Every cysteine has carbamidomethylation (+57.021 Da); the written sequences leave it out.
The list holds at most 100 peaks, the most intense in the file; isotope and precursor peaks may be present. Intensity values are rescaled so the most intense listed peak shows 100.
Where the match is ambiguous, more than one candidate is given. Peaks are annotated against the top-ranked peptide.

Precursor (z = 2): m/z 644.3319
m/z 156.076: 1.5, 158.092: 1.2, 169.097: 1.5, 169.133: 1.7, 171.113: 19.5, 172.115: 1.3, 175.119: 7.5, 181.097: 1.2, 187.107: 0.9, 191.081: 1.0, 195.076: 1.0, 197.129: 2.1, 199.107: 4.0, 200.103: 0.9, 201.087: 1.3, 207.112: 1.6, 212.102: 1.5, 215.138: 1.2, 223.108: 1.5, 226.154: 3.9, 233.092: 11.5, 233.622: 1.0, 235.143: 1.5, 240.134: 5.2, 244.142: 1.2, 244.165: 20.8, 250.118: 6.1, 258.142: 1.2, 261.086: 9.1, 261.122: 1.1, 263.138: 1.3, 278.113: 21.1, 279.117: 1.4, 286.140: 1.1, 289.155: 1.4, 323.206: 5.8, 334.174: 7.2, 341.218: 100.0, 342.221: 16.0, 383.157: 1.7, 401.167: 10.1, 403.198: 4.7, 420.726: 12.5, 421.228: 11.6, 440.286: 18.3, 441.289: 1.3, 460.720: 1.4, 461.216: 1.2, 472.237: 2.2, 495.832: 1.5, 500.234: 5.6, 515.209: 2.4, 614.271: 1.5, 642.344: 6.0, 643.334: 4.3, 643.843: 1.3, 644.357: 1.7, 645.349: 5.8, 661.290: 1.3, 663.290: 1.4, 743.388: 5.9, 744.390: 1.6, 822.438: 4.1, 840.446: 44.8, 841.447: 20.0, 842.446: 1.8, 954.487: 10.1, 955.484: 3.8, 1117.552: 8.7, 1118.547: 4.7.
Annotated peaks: 169.133 internal VP-CO; 171.113 b(2); 172.115 b(2) 13C; 181.097 internal PT-H2O; 197.129 internal VP; 199.107 internal PT; 212.102 internal NP; 226.154 y(2)-H2O; 235.143 internal VY-CO; 244.165 y(2); 250.118 internal YN-CO; 263.138 internal VY; 278.113 internal YN; 279.117 internal YN 13C; 286.140 internal PTS; 323.206 y(3)-H2O; 334.174 b(3); 341.218 y(3); 342.221 y(3) 13C; 401.167 internal PTSD; 420.726 y(8)(2+); 421.228 y(8)(2+) 13C; 440.286 y(4); 441.289 y(4) 13C; 500.234 internal PTSDV; 642.344 y(6); 743.388 y(7); 744.390 y(7) 13C; 822.438 y(8)-H2O; 840.446 y(8); 841.447 y(8) 13C; 842.446 y(8) 13C2; 954.487 y(9); 955.484 y(9) 13C; 1117.552 y(10); 1118.547 y(10) 13C
ID: AVYNPTSDVPPK
Estimated confidence: confident, 99%
Modifications: none
Elemental formula: C58H90N14O19
Precursor error: -1.1 ppm
Matched intensity: 82%
Bond coverage: 8 of 11
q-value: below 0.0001
Protein match: Aspartate-semialdehyde dehydrogenase (asd, Q5LM52)
Location: 176-187
Measured neutral mass: 1286.649 Da

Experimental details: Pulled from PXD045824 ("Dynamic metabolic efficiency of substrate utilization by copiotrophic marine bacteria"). Species in the dataset: Alteromonas macleodii and Ruegeria pomeroyi DSS-3. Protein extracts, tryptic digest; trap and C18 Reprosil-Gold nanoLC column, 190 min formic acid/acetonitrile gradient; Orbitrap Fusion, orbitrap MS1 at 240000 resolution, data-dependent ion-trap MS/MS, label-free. Sample details: strain: DSS-3; material: cells; medium: acetate. Enzyme used for proteolysis: trypsin. Instrument = Orbitrap Fusion.